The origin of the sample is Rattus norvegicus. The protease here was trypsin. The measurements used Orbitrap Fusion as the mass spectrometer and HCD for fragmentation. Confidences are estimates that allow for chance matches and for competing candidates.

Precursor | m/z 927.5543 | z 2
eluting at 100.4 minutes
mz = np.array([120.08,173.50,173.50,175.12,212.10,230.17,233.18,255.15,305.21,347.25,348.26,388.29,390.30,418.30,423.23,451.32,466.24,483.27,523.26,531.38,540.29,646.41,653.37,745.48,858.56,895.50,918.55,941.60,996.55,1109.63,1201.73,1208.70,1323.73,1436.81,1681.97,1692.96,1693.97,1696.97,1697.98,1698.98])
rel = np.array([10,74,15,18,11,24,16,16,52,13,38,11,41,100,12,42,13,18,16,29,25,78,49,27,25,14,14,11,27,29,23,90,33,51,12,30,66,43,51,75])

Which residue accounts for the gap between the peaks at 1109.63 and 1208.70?
The two peaks differ by 99.07; this matches valine (V), residue mass 99.07.

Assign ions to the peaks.
418.30 b1 | 1208.70 y12 | 646.41 b3 | 305.21 whole tag | 1436.81 y14 | 653.37 y7 | 390.30 a1 | 1323.73 y13 | 531.38 b2 | 1109.63 y11 | 745.48 b4 | 996.55 y10 | 858.56 b5 | 540.29 y6 | 1201.73 b8 | 175.12 y1 | 483.27 y5 | 523.26 y6-NH3 | 255.15 y2-NH3 | 918.55 parent-H2O++ | 895.50 y9 | 466.24 y5-NH3 | 941.60 b6-H2O | 212.10 GPG internal

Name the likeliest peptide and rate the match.
(+304.21)-LLDVLTLELGPGGPR [0.99]

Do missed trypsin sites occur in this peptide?
No.